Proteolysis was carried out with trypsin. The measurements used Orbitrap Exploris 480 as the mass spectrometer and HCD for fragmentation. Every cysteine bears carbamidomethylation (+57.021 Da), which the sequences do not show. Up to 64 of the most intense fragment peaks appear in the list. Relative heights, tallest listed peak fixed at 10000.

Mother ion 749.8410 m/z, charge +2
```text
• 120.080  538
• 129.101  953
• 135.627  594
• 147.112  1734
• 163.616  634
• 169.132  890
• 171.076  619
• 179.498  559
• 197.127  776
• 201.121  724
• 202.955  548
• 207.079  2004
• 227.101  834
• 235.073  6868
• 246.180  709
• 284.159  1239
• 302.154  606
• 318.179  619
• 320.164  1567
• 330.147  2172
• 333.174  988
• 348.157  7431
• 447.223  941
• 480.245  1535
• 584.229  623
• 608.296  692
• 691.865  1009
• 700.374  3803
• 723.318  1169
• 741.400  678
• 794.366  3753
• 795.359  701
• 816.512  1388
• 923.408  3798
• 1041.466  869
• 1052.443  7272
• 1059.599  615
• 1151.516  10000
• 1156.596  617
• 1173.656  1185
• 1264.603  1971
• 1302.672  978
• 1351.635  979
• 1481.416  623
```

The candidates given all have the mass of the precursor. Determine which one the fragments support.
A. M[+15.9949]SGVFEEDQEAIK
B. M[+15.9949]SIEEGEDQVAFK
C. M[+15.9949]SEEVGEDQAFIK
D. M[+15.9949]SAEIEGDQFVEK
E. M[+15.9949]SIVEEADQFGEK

M[+15.9949]SIVEEADQFGEK, labeled E. Matched ions (b and y): 4 for A, 7 for B, 4 for C, 4 for D and 14 for E.

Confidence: 0.99
Ion assignments: 120.080: Imm-F | 129.101: y1-H2O | 147.112: y1 | 171.076: b2-CH4SO | 201.121: internal SI | 207.079: a2 | 235.073: b2 | 284.159: b3-CH4SO | 320.164: a3 | 330.147: b3-H2O | 333.174: y3 | 348.157: b3 | 447.223: b4 | 480.245: y4 | 608.296: y5 | 723.318: y6 | 794.366: y7 | 923.408: y8 | 1052.443: y9 | 1151.516: y10 | 1264.603: y11 | 1351.635: y12